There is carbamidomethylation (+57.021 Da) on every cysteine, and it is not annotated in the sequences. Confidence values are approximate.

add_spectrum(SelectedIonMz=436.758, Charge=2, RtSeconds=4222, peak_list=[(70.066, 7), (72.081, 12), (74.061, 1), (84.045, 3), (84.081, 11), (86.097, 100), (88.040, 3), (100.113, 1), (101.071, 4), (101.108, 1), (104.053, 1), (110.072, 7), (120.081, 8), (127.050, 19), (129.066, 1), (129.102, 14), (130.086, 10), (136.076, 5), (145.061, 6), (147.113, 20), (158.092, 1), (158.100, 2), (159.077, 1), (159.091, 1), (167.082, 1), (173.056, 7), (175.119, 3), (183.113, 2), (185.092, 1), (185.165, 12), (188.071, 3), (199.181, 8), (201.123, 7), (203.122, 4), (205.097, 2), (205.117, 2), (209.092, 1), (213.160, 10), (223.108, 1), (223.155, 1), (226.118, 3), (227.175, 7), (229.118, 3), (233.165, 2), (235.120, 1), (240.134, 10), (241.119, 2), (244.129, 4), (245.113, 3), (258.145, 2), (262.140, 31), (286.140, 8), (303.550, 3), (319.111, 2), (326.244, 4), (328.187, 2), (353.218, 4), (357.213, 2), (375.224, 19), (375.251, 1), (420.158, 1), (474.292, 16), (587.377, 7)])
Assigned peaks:
72.08: immonium V
84.08: immonium K-17
86.10: immonium L/I
88.04: immonium D
101.11: immonium K
129.10: y1-18
130.09: y1-17
145.06: a2
147.11: y1
173.06: b2
185.17: int. LV-28
199.18: int. LL-28
201.12: int. DL-28
213.16: int. LV
227.18: int. LL
229.12: int. DL
244.13: y2-18
245.11: y2-17
258.15: a3
262.14: y2
286.14: b3
326.24: int. LLV
328.19: int. VLD
357.21: y3-18
375.22: y3
474.29: y4
587.38: y5
Interpretation: GDLLVLDK [99%]
Chemical formula: C39H69N9O13
Cleavages seen: 6 of 7
Residues the ladder does not order: G1-D2

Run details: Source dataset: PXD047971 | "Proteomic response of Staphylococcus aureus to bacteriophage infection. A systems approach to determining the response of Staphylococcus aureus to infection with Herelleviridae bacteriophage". The sample was taken from Staphylococcus aureus. Sample conditions: strain: SA191REV (sequence type 239); material: cells; medium: LB. Digested with trypsin. Mass spectrometer used: Q Exactive HF.